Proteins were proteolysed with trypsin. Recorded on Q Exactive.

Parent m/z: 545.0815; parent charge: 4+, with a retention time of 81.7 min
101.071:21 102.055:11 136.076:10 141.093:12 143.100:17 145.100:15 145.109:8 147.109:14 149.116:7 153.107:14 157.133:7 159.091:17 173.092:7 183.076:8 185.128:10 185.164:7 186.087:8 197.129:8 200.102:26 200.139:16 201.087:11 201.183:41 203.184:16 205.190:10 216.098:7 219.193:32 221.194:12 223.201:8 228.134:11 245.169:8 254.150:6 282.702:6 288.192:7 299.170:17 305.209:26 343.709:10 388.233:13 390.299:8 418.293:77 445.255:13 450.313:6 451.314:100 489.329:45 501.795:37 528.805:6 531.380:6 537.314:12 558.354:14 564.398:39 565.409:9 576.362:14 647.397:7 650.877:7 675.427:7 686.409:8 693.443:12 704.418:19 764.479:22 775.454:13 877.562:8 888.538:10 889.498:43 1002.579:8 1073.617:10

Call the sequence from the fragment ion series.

Precursor m/z 545.0815 at 4+ works out to 2176.297 Da neutral mass.

y ions in order from the C-terminus, measured from water plus a proton (19.018):
y1 451.314: +432.296 = K(+304.21)
y2 564.398: +113.084 = L/I
y3 693.443: +129.045 = E
y4 764.479: +71.036 = A
y5 877.562: +113.083 = L/I
Intact peptide (MH+) less the final y ion: 1299.74 = a stretch that the mass alone does not identify

b series, N-terminal end first, starting from the mass of a proton (1.007):
b1 418.293: +417.286 = L/I with the terminal +304.21
b2 489.329: +71.036 = A
b3 576.362: +87.033 = S
b4 704.418: +128.056 = Q
b5 775.454: +71.036 = A
b6 889.498: +114.044 = N
b7 1002.579: +113.081 = L/I
b8 1073.617: +71.038 = A

Between the cleavages of b 1073.617 and y 877.562, by the precursor mass: 227.13 = a gap that fits A + R, or L/I + N, or Q + V (order open)

From these steps alone: [+304.2054]-LASQANLA(227.13 Da)LAELK[+304.2054]. Any L could be I.

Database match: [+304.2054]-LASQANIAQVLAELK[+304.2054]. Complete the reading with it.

- QV: calculated 227.127, observed 227.13
Its calculated mass is 2176.304 Da, and the precursor gives 2176.297.

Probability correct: 99%
Assignments: 101.07 Imm-Q, 102.06 Imm-E, 157.13 int(IA-CO), 173.09 int(AE-CO), 183.08 int(AE-H2O), 185.13 int(IA), 186.09 int(AN), 200.10 int(QA), 200.14 int(NI-CO), 201.09 int(AE), 216.10 int(SQ), 228.13 int(NI), 282.70 y2^2, 299.17 int(ANI), 305.21 intact tag, 390.30 a1, 418.29 b1, 451.31 y1, 489.33 b2, 558.35 b3-H2O, 564.40 y2, 576.36 b3, 675.43 y3-H2O, 686.41 b4-H2O, 693.44 y3, 704.42 b4, 764.48 y4, 775.45 b5, 877.56 y5, 889.50 b6, 1002.58 b7, 1073.62 b8